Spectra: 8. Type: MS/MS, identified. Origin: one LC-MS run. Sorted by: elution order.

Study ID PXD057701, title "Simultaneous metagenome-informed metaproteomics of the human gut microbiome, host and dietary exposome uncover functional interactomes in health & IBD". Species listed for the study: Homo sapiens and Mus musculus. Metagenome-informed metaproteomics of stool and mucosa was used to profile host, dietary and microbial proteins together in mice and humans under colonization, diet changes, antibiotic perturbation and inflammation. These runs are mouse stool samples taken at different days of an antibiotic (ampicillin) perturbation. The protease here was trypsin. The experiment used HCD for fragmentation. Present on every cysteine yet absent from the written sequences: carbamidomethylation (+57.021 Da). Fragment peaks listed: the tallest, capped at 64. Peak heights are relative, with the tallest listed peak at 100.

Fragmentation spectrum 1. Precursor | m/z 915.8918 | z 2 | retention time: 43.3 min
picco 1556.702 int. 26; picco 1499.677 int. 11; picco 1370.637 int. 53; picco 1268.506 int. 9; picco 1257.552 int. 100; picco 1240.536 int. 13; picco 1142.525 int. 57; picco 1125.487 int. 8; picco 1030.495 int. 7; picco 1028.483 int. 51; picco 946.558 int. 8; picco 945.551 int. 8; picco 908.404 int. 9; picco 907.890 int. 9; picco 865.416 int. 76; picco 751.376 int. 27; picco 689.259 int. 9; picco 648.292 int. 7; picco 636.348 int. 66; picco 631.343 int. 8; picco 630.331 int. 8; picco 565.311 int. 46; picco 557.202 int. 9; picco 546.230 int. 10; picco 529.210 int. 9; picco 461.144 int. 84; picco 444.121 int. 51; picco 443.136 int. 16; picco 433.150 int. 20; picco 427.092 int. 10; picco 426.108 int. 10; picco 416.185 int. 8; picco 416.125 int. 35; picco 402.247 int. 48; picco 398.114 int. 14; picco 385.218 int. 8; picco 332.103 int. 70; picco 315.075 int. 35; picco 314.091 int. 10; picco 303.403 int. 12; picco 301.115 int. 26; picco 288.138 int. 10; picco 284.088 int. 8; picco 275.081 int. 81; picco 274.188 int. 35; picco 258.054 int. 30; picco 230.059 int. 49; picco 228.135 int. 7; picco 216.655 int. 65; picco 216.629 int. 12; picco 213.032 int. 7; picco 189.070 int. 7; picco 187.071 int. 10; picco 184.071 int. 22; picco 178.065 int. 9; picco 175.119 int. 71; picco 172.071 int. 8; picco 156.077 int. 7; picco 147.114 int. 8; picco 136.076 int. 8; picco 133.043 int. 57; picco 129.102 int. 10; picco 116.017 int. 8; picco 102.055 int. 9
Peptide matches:
  CNGEIDNYNDAYQVR | very high
Monoisotopic mass: 1829.7639 Da
Explained intensity: 75%
Bonds covered: 13 of 14
Matched peaks: imm E = 102.055 | a_1 = 133.043 | imm Y = 136.076 | int NG = 172.071 | y_1 = 175.119 | int GE = 187.071 | int QV = 228.135 | b_2-NH3 = 258.054 | y_2 = 274.188 | b_2 = 275.081 | int NGE = 301.115 | b_3-H2O = 314.091 | b_3-NH3 = 315.075 | b_3 = 332.103 | y_3-NH3 = 385.218 | y_3 = 402.247 | a_4 = 433.150 | b_4-H2O = 443.136 | b_4-NH3 = 444.121 | b_4 = 461.144 | b_5-NH3 = 557.202 | y_4 = 565.311 | y_5 = 636.348 | b_6 = 689.259 | y_6 = 751.376 | y_7 = 865.416 | y_8 = 1028.483 | y_9 = 1142.525 | y_10-NH3 = 1240.536 | y_10 = 1257.552 | y_11 = 1370.637 | y_12 = 1499.677 | y_13 = 1556.702

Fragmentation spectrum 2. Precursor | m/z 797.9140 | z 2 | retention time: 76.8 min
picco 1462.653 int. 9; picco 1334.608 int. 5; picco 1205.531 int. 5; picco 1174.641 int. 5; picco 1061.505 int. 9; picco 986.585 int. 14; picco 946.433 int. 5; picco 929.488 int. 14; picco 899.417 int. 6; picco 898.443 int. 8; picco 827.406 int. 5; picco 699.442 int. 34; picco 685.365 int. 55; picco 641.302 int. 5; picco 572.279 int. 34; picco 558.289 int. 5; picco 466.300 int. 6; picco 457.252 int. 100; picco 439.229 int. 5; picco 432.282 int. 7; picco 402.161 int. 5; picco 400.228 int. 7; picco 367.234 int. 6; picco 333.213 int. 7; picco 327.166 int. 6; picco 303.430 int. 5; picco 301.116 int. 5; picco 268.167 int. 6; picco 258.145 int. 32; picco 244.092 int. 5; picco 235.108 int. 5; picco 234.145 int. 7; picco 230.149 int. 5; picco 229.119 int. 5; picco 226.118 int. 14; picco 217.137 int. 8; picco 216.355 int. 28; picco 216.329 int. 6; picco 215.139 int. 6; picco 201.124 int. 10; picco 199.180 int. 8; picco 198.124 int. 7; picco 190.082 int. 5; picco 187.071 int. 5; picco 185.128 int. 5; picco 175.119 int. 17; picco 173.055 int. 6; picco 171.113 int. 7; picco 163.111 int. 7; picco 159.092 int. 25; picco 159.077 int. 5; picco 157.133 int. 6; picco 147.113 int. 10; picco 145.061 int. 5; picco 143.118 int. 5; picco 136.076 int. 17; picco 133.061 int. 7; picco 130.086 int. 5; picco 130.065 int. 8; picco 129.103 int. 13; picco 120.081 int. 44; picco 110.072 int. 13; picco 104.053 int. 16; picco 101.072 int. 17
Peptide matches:
  ADFSGMSSIPGLVVSK | very high
Monoisotopic mass: 1593.8072 Da
Explained intensity: 24%
Bonds covered: 8 of 15
Matched peaks: imm M = 104.053 | imm F = 120.081 | y_1-H2O = 129.103 | y_1-NH3 = 130.086 | y_1 = 147.113 | a_2 = 159.077 | b_2 = 187.071 | y_2 = 234.145 | int IPG = 268.167 | y_3 = 333.213 | int PGLV = 367.234 | y_4 = 432.282 | int PGLVV = 466.300 | y_7 = 699.442 | y_10 = 986.585 | y_12 = 1174.641

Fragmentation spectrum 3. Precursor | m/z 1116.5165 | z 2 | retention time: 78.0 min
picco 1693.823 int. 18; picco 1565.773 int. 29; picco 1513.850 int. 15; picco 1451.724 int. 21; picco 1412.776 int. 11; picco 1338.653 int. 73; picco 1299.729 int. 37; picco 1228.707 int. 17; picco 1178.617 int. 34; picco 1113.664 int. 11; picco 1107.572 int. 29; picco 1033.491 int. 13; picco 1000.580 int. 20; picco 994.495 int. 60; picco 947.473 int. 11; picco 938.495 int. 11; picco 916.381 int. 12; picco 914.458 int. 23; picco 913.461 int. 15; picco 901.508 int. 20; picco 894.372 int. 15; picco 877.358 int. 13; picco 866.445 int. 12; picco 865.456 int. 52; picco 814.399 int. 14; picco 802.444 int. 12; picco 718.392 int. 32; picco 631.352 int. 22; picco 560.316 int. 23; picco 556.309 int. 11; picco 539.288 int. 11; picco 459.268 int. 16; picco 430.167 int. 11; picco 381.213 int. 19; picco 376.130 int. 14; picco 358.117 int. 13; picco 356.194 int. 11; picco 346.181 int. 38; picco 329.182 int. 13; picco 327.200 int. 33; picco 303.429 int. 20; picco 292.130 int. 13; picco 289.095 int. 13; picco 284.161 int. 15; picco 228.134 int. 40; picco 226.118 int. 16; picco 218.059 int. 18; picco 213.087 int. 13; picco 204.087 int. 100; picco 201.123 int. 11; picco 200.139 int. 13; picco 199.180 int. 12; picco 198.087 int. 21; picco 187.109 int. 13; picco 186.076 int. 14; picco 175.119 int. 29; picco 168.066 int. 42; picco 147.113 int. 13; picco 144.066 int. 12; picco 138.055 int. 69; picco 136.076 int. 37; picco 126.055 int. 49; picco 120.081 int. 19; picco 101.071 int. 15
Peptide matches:
  GCASYQNLCALEFSATLGNR | very high
Monoisotopic mass: 2231.0099 Da
Explained intensity: 48%
Bonds covered: 17 of 19
Matched peaks: imm Q = 101.071 | imm F = 120.081 | imm Y = 136.076 | y_1 = 175.119 | int NL-CO = 200.139 | b_2 = 218.059 | int NL = 228.134 | b_3 = 289.095 | int YQ = 292.130 | y_3 = 346.181 | int QNL = 356.194 | b_4-H2O = 358.117 | b_4 = 376.130 | y_4 = 459.268 | y_5 = 560.316 | y_6 = 631.352 | y_7 = 718.392 | y_8 = 865.456 | b_8-NH3 = 877.358 | b_8 = 894.372 | y_9 = 994.495 | y_10 = 1107.572 | y_11 = 1178.617 | y_12 = 1338.653 | y_13 = 1451.724 | y_14 = 1565.773 | y_15 = 1693.823

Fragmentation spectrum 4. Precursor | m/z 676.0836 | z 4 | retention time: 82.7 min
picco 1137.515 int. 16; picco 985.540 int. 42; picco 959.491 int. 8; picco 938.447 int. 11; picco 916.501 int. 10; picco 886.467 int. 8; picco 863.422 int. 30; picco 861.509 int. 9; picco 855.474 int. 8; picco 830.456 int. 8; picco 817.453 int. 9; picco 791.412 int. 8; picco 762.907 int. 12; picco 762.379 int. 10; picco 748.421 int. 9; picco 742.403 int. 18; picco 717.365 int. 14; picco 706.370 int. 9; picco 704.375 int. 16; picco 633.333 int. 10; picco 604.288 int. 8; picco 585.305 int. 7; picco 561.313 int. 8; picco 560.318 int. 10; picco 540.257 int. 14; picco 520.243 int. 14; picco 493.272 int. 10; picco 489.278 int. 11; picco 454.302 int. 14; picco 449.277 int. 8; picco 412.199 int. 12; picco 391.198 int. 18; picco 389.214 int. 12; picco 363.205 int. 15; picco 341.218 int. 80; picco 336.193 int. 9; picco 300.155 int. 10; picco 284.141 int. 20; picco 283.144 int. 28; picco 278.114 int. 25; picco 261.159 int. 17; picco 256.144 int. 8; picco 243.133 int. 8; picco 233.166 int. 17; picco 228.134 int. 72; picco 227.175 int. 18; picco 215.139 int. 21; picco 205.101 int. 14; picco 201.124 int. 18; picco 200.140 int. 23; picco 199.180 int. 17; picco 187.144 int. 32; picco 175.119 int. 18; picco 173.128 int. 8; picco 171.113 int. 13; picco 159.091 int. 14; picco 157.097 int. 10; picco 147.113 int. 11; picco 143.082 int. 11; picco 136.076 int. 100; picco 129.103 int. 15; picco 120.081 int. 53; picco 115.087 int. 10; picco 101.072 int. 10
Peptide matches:
  FLLYTNENPDNYQLITSDASNIR | high
Monoisotopic mass: 2700.3031 Da
Explained intensity: 25%
Bonds covered: 6 of 22
Matched peaks: imm Q = 101.072 | imm F = 120.081 | imm Y = 136.076 | y_1 = 175.119 | a_2 = 233.166 | b_2 = 261.159 | y_4 = 489.278 | y_5 = 560.318 | y_7 = 762.379 | y_8 = 863.422 | y_9-NH3 = 959.491
Probable co-eluting peptide: GGYILPWQQPALNTNLSR, charge 3, m/z 676.69; its peaks: b_3 = 278.114 | b_4 = 391.198 | y_7 = 817.453 | y_9 = 985.540

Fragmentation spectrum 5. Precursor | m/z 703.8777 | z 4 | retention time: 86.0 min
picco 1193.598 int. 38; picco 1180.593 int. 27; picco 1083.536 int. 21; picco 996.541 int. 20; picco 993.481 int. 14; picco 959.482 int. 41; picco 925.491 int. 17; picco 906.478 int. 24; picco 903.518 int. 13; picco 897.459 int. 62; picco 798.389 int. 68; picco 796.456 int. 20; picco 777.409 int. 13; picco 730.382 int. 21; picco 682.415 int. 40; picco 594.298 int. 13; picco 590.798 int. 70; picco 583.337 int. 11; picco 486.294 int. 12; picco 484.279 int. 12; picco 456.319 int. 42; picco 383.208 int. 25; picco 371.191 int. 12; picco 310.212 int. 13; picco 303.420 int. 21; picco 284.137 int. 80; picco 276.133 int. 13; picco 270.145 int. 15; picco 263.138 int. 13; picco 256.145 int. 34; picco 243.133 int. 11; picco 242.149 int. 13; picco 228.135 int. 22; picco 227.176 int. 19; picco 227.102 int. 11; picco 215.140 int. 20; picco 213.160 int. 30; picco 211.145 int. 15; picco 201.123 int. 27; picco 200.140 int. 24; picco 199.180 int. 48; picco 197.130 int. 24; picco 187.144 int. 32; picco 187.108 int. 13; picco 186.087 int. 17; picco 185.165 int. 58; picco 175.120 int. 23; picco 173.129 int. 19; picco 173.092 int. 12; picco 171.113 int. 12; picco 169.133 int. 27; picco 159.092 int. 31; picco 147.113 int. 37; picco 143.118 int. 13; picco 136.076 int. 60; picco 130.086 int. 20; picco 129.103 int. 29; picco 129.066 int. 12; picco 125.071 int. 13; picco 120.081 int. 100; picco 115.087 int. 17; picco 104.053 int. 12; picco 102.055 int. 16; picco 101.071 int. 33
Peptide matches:
  KPLDFETQPVSSIVFQAENPEPLVK | high
Monoisotopic mass: 2811.4695 Da
Explained intensity: 29%
Bonds covered: 8 of 24
Matched peaks: imm Q = 101.071 | imm E = 102.055 | imm F = 120.081 | y_1-H2O = 129.103 | y_1-NH3 = 130.086 | y_1 = 147.113 | int PLV = 310.212 | int PVSS = 371.191 | y_4 = 456.319 | int PVSSI = 484.279 | y_6 = 682.415 | b_6 = 730.382 | y_14-NH3^2+ = 777.409 | y_7 = 796.456 | y_8 = 925.491 | b_8 = 959.482 | y_9 = 996.541

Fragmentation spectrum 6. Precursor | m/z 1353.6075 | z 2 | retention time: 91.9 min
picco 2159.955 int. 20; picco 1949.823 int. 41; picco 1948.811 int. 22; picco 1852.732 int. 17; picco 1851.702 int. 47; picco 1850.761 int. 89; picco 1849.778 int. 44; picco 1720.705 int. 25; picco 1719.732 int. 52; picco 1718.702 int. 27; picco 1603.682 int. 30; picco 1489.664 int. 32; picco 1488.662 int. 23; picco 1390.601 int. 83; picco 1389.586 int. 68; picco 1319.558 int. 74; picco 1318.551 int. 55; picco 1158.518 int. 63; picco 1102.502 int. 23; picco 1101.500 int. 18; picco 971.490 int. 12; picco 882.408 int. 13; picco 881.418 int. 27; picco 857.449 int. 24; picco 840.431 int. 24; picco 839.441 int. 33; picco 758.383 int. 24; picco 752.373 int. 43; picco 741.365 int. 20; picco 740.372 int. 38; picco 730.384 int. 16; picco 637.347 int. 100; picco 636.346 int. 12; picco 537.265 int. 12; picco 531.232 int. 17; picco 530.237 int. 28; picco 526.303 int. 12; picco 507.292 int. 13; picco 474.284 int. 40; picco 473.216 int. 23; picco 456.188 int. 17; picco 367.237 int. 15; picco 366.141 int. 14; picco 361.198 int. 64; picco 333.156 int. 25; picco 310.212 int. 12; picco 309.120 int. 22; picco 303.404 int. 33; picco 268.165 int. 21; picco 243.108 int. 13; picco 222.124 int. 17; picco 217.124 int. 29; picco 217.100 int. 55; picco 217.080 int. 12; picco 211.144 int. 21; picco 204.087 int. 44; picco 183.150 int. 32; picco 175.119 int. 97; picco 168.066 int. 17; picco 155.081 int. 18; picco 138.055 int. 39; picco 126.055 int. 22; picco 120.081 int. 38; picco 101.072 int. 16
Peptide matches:
  FGQGTGPIVMDDVACGGYEDYLWR | very high
Monoisotopic mass: 2705.1890 Da
Explained intensity: 68%
Bonds covered: 16 of 23
Matched peaks: imm Q = 101.072 | imm F = 120.081 | int GP = 155.081 | y_1 = 175.119 | int PI-CO = 183.150 | int PI = 211.144 | int GQG = 243.108 | int GPI = 268.165 | int PIV = 310.212 | b_3 = 333.156 | y_2 = 361.198 | int GPIV = 367.237 | b_5-H2O = 473.216 | y_3 = 474.284 | b_6-H2O = 530.237 | y_4 = 637.347 | a_8 = 730.384 | b_8-H2O = 740.372 | b_8-NH3 = 741.365 | y_5 = 752.373 | b_8 = 758.383 | b_9-H2O = 839.441 | b_9-NH3 = 840.431 | b_9 = 857.449 | y_6 = 881.418 | y_8 = 1101.500 | y_8 isotope = 1102.502 | y_9 = 1158.518 | y_10 = 1318.551 | y_10 isotope = 1319.558 | y_11 = 1389.586 | y_11 isotope = 1390.601 | y_12 = 1488.662 | y_12 isotope = 1489.664 | y_13 = 1603.682 | y_14 = 1718.702 | y_15 = 1849.778 | y_16 = 1948.811 | y_16 isotope = 1949.823

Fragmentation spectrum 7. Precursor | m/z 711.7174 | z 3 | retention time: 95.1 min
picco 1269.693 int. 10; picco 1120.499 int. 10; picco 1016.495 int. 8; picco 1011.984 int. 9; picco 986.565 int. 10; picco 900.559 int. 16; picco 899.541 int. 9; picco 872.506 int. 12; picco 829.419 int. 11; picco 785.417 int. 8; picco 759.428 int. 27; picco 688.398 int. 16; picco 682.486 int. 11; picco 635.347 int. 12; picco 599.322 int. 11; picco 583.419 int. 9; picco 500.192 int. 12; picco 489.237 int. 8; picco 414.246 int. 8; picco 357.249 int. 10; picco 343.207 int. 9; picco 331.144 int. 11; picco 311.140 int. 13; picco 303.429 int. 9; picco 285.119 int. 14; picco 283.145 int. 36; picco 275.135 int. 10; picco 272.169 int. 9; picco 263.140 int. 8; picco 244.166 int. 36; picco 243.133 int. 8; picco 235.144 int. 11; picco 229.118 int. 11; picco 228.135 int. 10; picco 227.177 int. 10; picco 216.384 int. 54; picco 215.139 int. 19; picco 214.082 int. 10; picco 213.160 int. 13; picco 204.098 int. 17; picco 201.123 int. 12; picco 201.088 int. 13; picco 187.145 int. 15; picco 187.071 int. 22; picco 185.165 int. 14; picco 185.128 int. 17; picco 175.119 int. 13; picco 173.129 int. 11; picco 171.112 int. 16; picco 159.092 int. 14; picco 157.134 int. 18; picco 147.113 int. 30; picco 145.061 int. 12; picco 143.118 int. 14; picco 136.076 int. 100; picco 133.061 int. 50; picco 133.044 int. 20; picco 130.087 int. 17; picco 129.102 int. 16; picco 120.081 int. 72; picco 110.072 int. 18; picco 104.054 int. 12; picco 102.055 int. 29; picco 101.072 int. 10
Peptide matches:
  VLEM(ox)PYQGGELSMVILLPK | very high
Monoisotopic mass: 2132.1261 Da
Explained intensity: 31%
Bonds covered: 9 of 18
Matched peaks: imm Q = 101.072 | imm E = 102.055 | imm M = 104.054 | y_1-H2O = 129.102 | y_1-NH3 = 130.087 | imm Y = 136.076 | y_1 = 147.113 | a_2 = 185.165 | b_2 = 213.160 | y_2 = 244.166 | y_3 = 357.249 | b_4 = 489.237 | y_5 = 583.419 | y_6 = 682.486 | y_8 = 900.559 | b_10 = 1120.499

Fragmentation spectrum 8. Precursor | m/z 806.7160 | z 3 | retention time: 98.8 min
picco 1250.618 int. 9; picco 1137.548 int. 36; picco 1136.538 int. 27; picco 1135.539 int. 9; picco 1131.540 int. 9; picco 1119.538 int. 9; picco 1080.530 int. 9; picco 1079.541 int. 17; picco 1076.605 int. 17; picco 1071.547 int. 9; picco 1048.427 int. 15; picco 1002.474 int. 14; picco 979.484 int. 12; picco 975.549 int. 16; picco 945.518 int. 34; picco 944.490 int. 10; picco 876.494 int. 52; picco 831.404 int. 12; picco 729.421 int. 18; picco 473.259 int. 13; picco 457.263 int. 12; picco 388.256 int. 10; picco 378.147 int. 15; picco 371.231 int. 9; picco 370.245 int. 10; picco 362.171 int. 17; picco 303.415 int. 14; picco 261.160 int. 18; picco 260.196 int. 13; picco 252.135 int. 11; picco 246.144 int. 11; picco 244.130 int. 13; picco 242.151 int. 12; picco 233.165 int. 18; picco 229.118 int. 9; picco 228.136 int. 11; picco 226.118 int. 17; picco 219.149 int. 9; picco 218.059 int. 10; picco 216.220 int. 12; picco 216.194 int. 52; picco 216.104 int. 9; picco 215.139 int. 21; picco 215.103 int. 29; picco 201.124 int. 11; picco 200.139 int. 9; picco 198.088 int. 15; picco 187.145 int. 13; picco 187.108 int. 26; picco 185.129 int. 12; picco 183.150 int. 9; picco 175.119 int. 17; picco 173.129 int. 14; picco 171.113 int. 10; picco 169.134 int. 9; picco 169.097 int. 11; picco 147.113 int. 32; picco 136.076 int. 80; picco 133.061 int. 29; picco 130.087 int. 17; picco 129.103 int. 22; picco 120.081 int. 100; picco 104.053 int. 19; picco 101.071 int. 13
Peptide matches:
  GCATENACALYMTVFNNIQIK | high
Monoisotopic mass: 2417.1178 Da
Explained intensity: 38%
Bonds covered: 9 of 20
Matched peaks: imm Q = 101.071 | imm M = 104.053 | imm F = 120.081 | y_1-H2O = 129.103 | y_1-NH3 = 130.087 | imm Y = 136.076 | y_1 = 147.113 | b_2 = 218.059 | y_2 = 260.196 | y_3-H2O = 370.245 | y_3-NH3 = 371.231 | y_3 = 388.256 | y_6 = 729.421 | y_7 = 876.494 | y_8 = 975.549 | b_10 = 1048.427 | y_9 = 1076.605